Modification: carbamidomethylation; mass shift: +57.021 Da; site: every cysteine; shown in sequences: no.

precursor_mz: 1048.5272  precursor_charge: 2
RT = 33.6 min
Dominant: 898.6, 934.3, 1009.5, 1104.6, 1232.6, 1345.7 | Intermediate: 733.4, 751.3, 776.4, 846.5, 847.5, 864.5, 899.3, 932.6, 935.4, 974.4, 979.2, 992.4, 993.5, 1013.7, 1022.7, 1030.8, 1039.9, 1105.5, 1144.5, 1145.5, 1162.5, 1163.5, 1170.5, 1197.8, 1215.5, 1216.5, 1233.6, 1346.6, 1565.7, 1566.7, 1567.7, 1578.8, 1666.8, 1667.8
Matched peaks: 733.4: b7-H2O; 751.3: b7; 776.4: y6; 846.5: b8-H2O; 864.5: b8; 934.3: y8; 935.4: y8 isotope; 974.4: b9-H2O; 992.4: b9; 993.5: b9 isotope; 1039.9: parent-H2O^2; 1104.6: y10; 1105.5: y10 isotope; 1144.5: b11-H2O; 1145.5: b11-NH3; 1162.5: b11; 1163.5: b11 isotope; 1215.5: y11-NH3; 1216.5: y11-NH3 isotope; 1232.6: y11; 1233.6: y11 isotope; 1345.7: y12; 1346.6: y12 isotope; 1565.7: y14; 1566.7: y14 isotope; 1578.8: b15; 1666.8: y15; 1667.8: y15 isotope
Peptide: TSQLTGYIQGISAEELEEK
P(correct): 0.99
Modified residues: none
Molecular formula: C90H146N22O35
Theoretical neutral mass: 2095.0321 Da
Mass error: +3.7 ppm
Intensity explained: 76%
Cleavages seen: 8 of 18
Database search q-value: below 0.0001
Stretches of unproven order: T1-L4, G6-Y7, G10-I11, S12-A13, L16-K19

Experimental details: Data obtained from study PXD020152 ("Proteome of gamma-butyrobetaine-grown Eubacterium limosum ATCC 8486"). The origin of the sample is Eubacterium limosum. Recorded for this sample: strain: ATCC 8486; genome: CP019962.1; material: cells; treatment: gamma-butyrobetaine as growth substrate; dose: 50 mM; medium: defined anaerobic low salt medium. Digestion was done with trypsin. Spectrometer: Orbitrap Fusion. The fragment scans are low resolution (about ±0.5 m/z).